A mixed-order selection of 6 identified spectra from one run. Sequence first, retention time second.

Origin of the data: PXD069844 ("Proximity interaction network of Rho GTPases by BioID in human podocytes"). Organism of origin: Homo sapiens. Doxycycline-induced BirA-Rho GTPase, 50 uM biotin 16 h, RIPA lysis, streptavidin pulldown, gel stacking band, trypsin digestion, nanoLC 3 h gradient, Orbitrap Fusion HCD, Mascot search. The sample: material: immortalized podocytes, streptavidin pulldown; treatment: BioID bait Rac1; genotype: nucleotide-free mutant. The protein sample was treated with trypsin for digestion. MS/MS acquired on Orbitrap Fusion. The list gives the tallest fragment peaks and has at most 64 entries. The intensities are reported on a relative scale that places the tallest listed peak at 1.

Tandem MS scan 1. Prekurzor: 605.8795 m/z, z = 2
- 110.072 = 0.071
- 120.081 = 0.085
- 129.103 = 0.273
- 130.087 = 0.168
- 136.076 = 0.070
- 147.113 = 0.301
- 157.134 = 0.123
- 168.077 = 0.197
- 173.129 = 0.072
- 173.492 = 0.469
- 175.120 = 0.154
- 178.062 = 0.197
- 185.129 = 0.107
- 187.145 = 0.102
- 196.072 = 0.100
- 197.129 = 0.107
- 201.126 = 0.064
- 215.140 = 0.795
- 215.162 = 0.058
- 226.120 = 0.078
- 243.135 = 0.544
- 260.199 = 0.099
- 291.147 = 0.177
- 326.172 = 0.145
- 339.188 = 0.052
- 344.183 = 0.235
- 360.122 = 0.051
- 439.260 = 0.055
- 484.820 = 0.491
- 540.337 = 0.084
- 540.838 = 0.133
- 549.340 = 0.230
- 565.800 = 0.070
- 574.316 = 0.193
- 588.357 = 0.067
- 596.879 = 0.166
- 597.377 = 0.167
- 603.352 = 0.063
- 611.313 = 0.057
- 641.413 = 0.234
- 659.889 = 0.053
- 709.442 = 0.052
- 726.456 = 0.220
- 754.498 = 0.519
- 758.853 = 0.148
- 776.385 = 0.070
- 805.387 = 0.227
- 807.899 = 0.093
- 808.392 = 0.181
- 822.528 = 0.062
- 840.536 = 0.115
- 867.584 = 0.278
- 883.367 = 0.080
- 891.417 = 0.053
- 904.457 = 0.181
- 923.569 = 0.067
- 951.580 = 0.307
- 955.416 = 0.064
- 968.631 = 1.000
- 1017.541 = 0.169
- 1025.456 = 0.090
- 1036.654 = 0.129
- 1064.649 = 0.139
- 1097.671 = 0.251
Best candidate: LETLLRPQLK - near certain
Explained peaks: y1-H2O+ 129.103; y1-NH3+ 130.087; y1+ 147.113; a2+ 215.140; int. PQ 226.120; b2+ 243.135; y2+ 260.199; b3-H2O+ 326.172; b3+ 344.183; b4-H2O+ 439.260; y8++ 484.820; y9-H2O++ 540.337; y9++ 549.340; p-H2O++ 596.879; p-H2O++ iso1 597.377; y5+ 641.413; b6+ 726.456; y6+ 754.498; y7+ 867.584; y8+ 968.631; a9+ 1036.654; b9+ 1064.649; y9+ 1097.671
Elution time: 70.6 minutes

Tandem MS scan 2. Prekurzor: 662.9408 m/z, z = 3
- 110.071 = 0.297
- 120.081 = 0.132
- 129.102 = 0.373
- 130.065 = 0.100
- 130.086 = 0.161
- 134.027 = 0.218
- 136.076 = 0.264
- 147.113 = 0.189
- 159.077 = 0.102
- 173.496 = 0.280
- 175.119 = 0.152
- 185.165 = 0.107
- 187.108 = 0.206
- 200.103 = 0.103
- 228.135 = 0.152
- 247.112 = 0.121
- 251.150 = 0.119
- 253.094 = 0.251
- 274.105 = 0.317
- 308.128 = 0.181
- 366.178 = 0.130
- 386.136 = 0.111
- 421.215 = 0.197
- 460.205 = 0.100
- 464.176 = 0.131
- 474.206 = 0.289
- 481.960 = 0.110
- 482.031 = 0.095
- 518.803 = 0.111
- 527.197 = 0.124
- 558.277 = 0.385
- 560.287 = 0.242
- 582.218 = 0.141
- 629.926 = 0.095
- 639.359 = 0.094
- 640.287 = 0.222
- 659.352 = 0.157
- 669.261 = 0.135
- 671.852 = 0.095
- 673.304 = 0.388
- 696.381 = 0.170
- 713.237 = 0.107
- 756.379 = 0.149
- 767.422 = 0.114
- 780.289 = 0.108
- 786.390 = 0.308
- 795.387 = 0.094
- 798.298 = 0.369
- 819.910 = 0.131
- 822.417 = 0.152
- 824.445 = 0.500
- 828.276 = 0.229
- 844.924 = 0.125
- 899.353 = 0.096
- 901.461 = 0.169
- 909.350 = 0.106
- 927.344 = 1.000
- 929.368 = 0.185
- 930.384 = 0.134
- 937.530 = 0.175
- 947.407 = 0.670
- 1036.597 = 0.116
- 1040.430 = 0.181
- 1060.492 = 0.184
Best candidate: VDDHDSEEIC(+58.01)LDHLC(+58.01)K - near certain
Explained peaks: imm. H 110.071; y1-H2O+ 129.102; y1-NH3+ 130.086; y1+ 147.113; a2+ 187.108; int. DH 253.094; y2+ 308.128; y3+ 421.215; b8++ 464.176; y7++ 474.206; int. C(+58.01)LDH 527.197; y4+ 558.277; b5+ 582.218; y15+++ 629.926; b6+ 669.261; y5+ 673.304; b7-H2O+ 780.289; y6+ 786.390; b7+ 798.298; a8+ 899.353; b8+ 927.344; y7-NH3+ 930.384; y7+ 947.407; b9+ 1040.430; y8+ 1060.492
Elution time: 81.5 minutes

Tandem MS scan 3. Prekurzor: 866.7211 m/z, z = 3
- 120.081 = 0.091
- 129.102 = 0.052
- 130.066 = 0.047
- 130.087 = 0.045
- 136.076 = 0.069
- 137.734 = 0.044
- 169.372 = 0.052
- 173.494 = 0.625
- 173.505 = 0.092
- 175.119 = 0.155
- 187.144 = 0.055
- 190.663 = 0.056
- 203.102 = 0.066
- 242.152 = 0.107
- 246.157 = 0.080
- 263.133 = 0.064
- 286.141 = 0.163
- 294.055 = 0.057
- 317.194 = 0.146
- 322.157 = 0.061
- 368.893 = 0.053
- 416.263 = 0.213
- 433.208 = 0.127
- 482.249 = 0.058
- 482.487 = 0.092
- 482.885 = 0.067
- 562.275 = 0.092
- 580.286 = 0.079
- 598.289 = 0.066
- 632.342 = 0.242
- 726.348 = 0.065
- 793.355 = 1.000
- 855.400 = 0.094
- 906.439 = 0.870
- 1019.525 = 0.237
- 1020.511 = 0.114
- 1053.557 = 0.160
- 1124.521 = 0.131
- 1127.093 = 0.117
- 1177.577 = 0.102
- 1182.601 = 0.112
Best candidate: TTTFFQFC(+58.01)NADSGTLLC(+58.01)TDVAAR - near certain
Explained peaks: imm. F 120.081; y1+ 175.119; b2+ 203.102; int. VAA 242.152; y2+ 246.157; b3-H2O+ 286.141; y3+ 317.194; y4+ 416.263; b4-H2O+ 433.208; b5+ 598.289; y6+ 632.342; b6+ 726.348; y7+ 793.355; b7-H2O+ 855.400; y8+ 906.439; y9+ 1019.525
Elution time: 142.0 minutes

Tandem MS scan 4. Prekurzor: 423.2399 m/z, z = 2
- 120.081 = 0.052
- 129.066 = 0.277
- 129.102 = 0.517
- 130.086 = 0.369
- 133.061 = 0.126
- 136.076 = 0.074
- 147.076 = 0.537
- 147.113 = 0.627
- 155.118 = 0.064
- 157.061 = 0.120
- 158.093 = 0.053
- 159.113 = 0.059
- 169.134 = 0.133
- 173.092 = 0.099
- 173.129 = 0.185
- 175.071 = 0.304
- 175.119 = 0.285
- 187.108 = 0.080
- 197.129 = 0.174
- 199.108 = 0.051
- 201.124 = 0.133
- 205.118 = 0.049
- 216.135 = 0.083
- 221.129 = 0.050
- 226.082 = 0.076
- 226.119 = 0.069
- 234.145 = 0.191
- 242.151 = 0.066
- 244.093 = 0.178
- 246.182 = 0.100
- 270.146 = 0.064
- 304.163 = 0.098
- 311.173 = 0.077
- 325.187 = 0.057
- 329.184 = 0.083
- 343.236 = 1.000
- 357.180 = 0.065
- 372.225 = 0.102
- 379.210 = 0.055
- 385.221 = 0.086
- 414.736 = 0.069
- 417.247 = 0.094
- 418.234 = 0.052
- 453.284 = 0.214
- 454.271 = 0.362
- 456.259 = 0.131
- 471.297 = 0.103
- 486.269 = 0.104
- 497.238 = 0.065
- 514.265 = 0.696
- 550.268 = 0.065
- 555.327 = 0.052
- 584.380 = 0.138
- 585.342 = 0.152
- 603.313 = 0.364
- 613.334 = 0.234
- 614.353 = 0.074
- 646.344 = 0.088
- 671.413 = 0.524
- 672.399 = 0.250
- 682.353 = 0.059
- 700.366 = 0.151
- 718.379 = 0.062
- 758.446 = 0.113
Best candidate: SSSLQPVK - near certain
Explained peaks: y1-H2O+ 129.102; y1-NH3+ 130.086; a2+ 147.076; y1+ 147.113; b2-H2O+ 157.061; int. PV-CO 169.134; int. SL-CO 173.129; b2+ 175.071; int. PV 197.129; int. SL 201.124; int. QP 226.119; int. LQ 242.151; b3-H2O+ 244.093; y2+ 246.182; int. SLQ-H2O 311.173; int. QPV 325.187; int. SLQ 329.184; y3+ 343.236; b4-H2O+ 357.180; y4-H2O+ 453.284; y4-NH3+ 454.271; y4+ 471.297; y5+ 584.380; y6+ 671.413; b7-NH3+ 682.353; y7+ 758.446
Elution time: 32.2 minutes

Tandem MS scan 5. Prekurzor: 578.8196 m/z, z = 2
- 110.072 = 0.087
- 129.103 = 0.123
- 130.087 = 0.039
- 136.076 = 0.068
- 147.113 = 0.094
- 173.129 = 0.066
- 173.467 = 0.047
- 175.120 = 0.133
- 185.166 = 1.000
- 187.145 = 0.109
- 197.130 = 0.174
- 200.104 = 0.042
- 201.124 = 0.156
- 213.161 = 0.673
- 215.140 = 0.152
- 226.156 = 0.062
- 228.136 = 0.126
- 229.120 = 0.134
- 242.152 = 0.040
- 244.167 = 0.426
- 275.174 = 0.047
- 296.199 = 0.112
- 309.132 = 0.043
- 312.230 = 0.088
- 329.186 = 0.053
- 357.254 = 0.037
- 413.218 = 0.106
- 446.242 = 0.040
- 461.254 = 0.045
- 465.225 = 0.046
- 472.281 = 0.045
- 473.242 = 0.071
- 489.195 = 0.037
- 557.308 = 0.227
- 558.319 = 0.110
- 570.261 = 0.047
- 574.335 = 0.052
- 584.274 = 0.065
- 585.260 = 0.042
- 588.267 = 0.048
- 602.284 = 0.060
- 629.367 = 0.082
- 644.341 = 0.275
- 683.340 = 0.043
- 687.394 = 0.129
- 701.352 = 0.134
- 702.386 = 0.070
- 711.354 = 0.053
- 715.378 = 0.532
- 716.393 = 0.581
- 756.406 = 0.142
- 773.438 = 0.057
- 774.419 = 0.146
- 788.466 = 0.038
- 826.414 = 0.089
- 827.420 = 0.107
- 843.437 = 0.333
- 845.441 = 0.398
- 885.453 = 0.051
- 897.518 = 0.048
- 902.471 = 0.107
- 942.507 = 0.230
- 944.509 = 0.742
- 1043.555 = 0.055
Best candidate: ITVQASPGLDR - near certain
Explained peaks: y1+ 175.120; a2+ 187.145; b2-H2O+ 197.130; b2+ 215.140; b3-H2O+ 296.199; int. TVQ 329.186; y8-H2O++ 413.218; y5+ 557.308; y6+ 644.341; y7+ 715.378; y8-NH3+ 826.414; y8+ 843.437; y9+ 942.507; y10+ 1043.555
Another precursor seems to contribute: VIVESASNIPK/2 at m/z 578.83, with y1+ 147.113; b2+ 213.161; y2+ 244.167; b3+ 312.230; y3+ 357.254; y6+ 629.367; y8+ 845.441; y9+ 944.509
Elution time: 62.3 minutes

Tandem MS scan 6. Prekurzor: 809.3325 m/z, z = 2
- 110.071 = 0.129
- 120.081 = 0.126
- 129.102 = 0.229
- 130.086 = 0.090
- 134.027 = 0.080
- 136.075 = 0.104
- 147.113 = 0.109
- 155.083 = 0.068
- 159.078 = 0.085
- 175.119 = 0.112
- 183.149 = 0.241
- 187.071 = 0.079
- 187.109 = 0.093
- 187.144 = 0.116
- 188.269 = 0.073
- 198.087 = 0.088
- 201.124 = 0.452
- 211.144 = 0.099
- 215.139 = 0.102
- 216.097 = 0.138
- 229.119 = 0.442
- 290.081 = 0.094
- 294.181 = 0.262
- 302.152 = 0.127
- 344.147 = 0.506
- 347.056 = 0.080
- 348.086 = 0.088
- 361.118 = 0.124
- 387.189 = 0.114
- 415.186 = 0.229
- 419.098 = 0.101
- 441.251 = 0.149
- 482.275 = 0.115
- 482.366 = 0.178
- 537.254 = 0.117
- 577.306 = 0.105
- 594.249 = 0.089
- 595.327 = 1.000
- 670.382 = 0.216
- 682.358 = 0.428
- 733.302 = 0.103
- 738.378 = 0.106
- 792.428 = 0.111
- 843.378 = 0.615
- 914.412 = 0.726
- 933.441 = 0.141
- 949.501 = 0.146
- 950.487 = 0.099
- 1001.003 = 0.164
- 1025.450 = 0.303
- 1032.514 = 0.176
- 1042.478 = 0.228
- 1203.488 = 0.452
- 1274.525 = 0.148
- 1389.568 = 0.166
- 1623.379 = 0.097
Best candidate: VEDAC(+58.01)QAC(+58.01)SPGFFK - near certain
Explained peaks: imm. F 120.081; y1-H2O+ 129.102; y1-NH3+ 130.086; y1+ 147.113; int. PG 155.083; int. DA-CO 159.078; int. DA 187.071; a2+ 201.124; b2+ 229.119; int. C(+58.01)Q 290.081; y2+ 294.181; int. PGF 302.152; b3+ 344.147; int. DAC(+58.01) 348.086; int. AC(+58.01)Q 361.118; a4+ 387.189; b4+ 415.186; y3+ 441.251; y5+ 595.327; y6+ 682.358; y7+ 843.378; y8+ 914.412; y9-NH3+ 1025.450; y9+ 1042.478; y10+ 1203.488; y11+ 1274.525; y12+ 1389.568
Elution time: 94.5 minutes